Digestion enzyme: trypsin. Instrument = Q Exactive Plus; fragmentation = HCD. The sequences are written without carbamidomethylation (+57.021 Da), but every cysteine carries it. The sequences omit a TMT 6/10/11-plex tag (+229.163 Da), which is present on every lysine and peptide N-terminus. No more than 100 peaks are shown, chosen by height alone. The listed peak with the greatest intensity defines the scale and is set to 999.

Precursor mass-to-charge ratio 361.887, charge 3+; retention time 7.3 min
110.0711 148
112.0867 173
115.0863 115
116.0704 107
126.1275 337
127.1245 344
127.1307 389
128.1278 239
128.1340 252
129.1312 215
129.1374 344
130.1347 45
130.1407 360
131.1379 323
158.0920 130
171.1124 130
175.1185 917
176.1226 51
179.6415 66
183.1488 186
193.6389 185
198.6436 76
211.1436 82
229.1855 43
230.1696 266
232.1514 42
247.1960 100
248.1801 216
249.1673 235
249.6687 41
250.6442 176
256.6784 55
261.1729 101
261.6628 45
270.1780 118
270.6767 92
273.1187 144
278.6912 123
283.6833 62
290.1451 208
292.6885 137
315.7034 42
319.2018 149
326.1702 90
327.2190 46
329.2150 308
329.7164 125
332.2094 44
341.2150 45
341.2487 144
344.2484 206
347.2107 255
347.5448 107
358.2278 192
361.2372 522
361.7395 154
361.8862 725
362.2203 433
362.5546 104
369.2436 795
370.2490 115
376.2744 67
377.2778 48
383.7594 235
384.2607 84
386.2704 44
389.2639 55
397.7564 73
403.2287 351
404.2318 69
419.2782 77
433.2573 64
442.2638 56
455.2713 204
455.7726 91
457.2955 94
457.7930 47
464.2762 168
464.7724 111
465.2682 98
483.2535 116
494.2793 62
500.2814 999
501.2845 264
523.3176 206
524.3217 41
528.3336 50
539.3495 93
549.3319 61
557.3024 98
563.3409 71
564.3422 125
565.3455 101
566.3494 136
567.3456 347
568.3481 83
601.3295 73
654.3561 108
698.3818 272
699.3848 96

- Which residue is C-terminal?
  R, that is, arginine.

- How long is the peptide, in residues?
  7 amino acid residues.

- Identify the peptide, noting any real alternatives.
  RPTPIDR (secure, 99%)

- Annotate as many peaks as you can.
  y1 = 175.1185 | y2 = 290.1451 | y3 = 403.2287 | y4 = 500.2814 | y4^2 = 250.6442 | y5 = 601.3295 | y6 = 698.3818 | b1 = 386.2704 | b1^2 = 193.6389 | b3^2 = 292.6885 | b4^2 = 341.2150 | b5^2 = 397.7564 | b6^2 = 455.2713 | y1-NH3 = 158.0920 | y2-NH3 = 273.1187 | y4-NH3 = 483.2535 | b3-NH3 = 567.3456 | b3-H2O^2 = 283.6833 | b4-H2O^2 = 332.2094 | precursor^3 = 361.8862 | PID internal = 326.1702 | immonium R-NH3 = 112.0867 | intact tag = 230.1696 | reporter ion = 126.1275 | reporter ion = 127.1245 | reporter ion = 127.1307 | reporter ion = 128.1278 | reporter ion = 128.1340 | reporter ion = 129.1312 | reporter ion = 129.1374 | reporter ion = 130.1347 | reporter ion = 130.1407 | reporter ion = 131.1379 | y1 iso1 = 176.1226 | precursor^3 iso1 = 362.2203 | precursor^3 iso2 = 362.5546 | y3 iso1 = 404.2318 | b6^2 iso1 = 455.7726 | y4 iso1 = 501.2845 | b3-NH3 iso1 = 568.3481 | y6 iso1 = 699.3848

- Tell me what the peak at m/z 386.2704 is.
  Identity of m/z 386.2704: b1 - the first residue (R), charge 1+.

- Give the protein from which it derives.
  Amine oxidase (CTHT_0016800, G0S2D0, Chaetomium thermophilum), residues 81 to 87.

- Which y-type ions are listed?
  y1, y2, y3, y4, y5 and y6.